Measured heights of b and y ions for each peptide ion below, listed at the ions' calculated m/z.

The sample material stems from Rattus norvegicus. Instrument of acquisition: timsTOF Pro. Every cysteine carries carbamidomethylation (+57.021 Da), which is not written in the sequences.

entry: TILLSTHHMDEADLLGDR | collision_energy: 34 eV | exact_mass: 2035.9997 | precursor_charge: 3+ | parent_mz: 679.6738
m/e | I(rel) (%) | annotation
:--- | :--- | :---
215.139 | 52 | b2
290.146 | 31 | y2
328.223 | 44 | b3
347.167 | 33 | y3
460.251 | 24 | y4
528.339 | 42 | b5
573.336 | 23 | y5
636.288 | 44 | y11++
688.362 | 38 | y6
732.843 | 22 | b13++
755.341 | 45 | y13++
789.385 | 38 | b14++
798.857 | 49 | y14++
845.927 | 37 | b15++
855.399 | 33 | y15++
888.442 | 11 | y8
903.505 | 35 | b8
911.941 | 100 | y16++
1003.469 | 10 | y9
1134.510 | 36 | y10
1149.572 | 11 | b10
1271.568 | 7 | y11

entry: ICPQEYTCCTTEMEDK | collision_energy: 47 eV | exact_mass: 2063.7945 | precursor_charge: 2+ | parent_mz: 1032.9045
m/e | I(rel) (%) | annotation
:--- | :--- | :---
522.223 | 52 | y4
628.276 | 86 | b5
651.265 | 47 | y5
752.313 | 76 | y6
791.339 | 21 | b6
892.387 | 100 | b7
1013.391 | 80 | y8
1173.422 | 73 | y9

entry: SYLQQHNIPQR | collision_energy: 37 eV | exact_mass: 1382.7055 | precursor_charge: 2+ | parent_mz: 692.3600
m/e | I(rel) (%) | annotation
:--- | :--- | :---
251.103 | 70 | b2
400.230 | 51 | y3
492.245 | 56 | b4
513.314 | 79 | y4
620.304 | 18 | b5
627.357 | 100 | y5
764.416 | 31 | y6
892.475 | 59 | y7
984.490 | 61 | b8

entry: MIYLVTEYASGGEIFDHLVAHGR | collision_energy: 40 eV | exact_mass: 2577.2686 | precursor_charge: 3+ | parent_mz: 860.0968
m/e | I(rel) (%) | annotation
:--- | :--- | :---
245.132 | 10 | b2
408.195 | 48 | b3
521.279 | 55 | b4
620.348 | 63 | b5
704.360 | 100 | y13++
747.876 | 66 | y14++
864.926 | 25 | y16++
904.475 | 38 | y8
929.448 | 38 | y17++
979.971 | 74 | y18++
1029.506 | 53 | y19++
1167.579 | 62 | y21++

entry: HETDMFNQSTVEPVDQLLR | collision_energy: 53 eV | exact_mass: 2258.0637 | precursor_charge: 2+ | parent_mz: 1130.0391
m/e | I(rel) (%) | annotation
:--- | :--- | :---
368.156 | 79 | b3
483.183 | 100 | b4
529.346 | 52 | y4
614.224 | 27 | b5
840.494 | 58 | y7
875.335 | 63 | b7
1090.426 | 60 | b9
1191.474 | 44 | b10
1290.542 | 41 | b11

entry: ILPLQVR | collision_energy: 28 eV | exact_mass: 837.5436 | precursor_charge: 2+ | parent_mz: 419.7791
m/e | I(rel) (%) | annotation
:--- | :--- | :---
274.187 | 30 | y2
402.246 | 26 | y3
515.330 | 49 | y4
612.383 | 100 | y5
725.467 | 17 | y6

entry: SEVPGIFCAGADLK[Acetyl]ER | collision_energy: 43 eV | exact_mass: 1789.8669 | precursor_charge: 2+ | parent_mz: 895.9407
m/e | I(rel) (%) | annotation
:--- | :--- | :---
217.082 | 82 | b2
304.162 | 48 | y2
316.150 | 77 | b3
470.225 | 84 | b5
474.267 | 59 | y3
583.309 | 76 | b6
587.351 | 100 | y4
702.378 | 80 | y5
730.377 | 70 | b7
773.415 | 43 | y6
830.437 | 87 | y7
890.408 | 59 | b8
901.474 | 63 | y8
961.445 | 17 | b9
1018.466 | 32 | b10
1061.504 | 63 | y9
1089.503 | 30 | b11
1208.573 | 77 | y10
1317.614 | 43 | b13
1321.657 | 45 | y11
1378.678 | 28 | y12
1475.731 | 38 | y13

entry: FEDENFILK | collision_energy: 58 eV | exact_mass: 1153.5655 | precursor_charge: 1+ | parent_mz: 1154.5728
m/e | I(rel) (%) | annotation
:--- | :--- | :---
260.197 | 57 | y2
392.145 | 64 | b3
520.349 | 70 | y4
521.188 | 48 | b4
634.392 | 38 | y5
635.231 | 48 | b5
763.435 | 65 | y6
782.299 | 100 | b6
878.462 | 8 | y7
895.383 | 35 | b7
1008.467 | 31 | b8

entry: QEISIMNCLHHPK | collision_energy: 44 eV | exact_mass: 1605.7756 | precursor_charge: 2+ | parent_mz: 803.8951
m/e | I(rel) (%) | annotation
:--- | :--- | :---
244.166 | 6 | y2
258.108 | 44 | b2
371.193 | 40 | b3
381.224 | 100 | y3
458.225 | 27 | b4
518.283 | 27 | y4
571.309 | 28 | b5
702.349 | 39 | b6
791.398 | 46 | y6
905.441 | 71 | y7
976.423 | 12 | b8
1036.482 | 18 | y8
1149.566 | 32 | y9
1226.566 | 26 | b10
1236.598 | 26 | y10
1349.682 | 29 | y11
1363.625 | 26 | b11